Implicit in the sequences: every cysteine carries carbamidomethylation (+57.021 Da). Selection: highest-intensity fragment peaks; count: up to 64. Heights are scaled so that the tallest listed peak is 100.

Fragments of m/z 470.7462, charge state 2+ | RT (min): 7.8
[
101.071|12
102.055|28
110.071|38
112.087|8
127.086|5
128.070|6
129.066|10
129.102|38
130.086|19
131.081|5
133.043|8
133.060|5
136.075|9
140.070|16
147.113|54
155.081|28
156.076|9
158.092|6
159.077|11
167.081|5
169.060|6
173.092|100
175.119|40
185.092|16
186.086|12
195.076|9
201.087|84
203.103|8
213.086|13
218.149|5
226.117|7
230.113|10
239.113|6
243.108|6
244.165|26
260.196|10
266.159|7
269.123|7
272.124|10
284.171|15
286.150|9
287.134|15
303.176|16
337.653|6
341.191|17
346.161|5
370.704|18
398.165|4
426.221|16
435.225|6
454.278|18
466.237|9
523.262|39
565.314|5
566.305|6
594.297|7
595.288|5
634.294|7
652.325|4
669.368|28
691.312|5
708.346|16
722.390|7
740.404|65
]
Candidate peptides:
#1 AEASQLGHK, high
Modified residues: none
Elemental formula: C39H65N13O14
Mass error: +0.5 ppm
Bond coverage: 7 of 8
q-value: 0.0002
Organism: Homo sapiens
Ion assignments:
173.092 a2
201.087 b2
740.404 y7
147.113 y1
129.102 y1-H2O
110.071 immonium H
669.368 y6
102.055 immonium E
130.086 y1-NH3
454.278 y4
370.704 y7²⁺
341.191 y3
426.221 y8-H2O²⁺
287.134 int. ASQ
284.171 y2
101.071 immonium Q
159.077 int. AS
272.124 b3
269.123 int. ASQ-H2O
266.159 y2-H2O
722.390 y7-H2O
435.225 y8²⁺
131.081 int. AS-CO
565.314 y5-NH3

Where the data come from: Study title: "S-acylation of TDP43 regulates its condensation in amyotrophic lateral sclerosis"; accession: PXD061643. Organism(s): Homo sapiens. Sample details: strain: SH-SY5Y; material: cells; genotype: TurboID-TDP43 C244A mutant; extract: streptavidin pull-down. The proteins underwent trypsin digestion. Data were collected with HCD fragmentation on Q Exactive.